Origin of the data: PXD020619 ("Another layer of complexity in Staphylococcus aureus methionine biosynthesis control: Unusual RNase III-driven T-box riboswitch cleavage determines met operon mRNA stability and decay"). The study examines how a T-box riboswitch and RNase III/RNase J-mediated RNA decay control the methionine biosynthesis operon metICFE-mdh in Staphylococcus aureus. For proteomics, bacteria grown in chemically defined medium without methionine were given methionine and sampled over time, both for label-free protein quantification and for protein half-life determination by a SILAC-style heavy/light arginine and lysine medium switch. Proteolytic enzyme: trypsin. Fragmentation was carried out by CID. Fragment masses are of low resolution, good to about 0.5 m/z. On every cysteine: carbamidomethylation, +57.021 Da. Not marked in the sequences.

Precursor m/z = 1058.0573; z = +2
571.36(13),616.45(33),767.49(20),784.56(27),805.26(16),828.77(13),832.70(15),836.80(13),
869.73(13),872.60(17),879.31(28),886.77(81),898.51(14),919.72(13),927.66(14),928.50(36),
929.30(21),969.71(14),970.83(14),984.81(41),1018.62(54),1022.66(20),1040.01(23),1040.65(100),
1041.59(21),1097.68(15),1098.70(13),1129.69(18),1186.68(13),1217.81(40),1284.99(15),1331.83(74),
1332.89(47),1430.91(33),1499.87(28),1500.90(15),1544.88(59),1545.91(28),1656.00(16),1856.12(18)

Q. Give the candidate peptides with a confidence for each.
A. FPVVQNVNAQGETDKEVIK
Conf.: 0.99

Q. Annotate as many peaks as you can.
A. {"y(16)(2+)": 886.77, "y(12)": 1331.83, "y(14)": 1544.88, "y(9)": 1018.62, "y(12) 13C": 1332.89, "y(18)(2+)": 984.81, "y(11)": 1217.81, "b(17)(2+)": 928.50, "y(13)": 1430.91, "y(5)": 616.45, "y(14) 13C": 1545.91, "b(14)": 1499.87, "b(16)(2+)": 879.31, "b(7)": 784.56, "b(7)-NH3": 767.49, "y(10)-NH3": 1129.69, "b(17)": 1856.12, "y(15)-NH3": 1656.00, "b(14) 13C": 1500.90, "y(7)": 832.70, "b(10)": 1097.68, "b(8)": 898.51, "b(9)": 969.71, "b(5)": 571.36, "b(10) 13C": 1098.70}

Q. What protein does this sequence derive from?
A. Malonyl CoA-acyl carrier protein transacylase (fabD, Q93QD4), residues 224 to 242 (other genes whose proteins hold it: 2).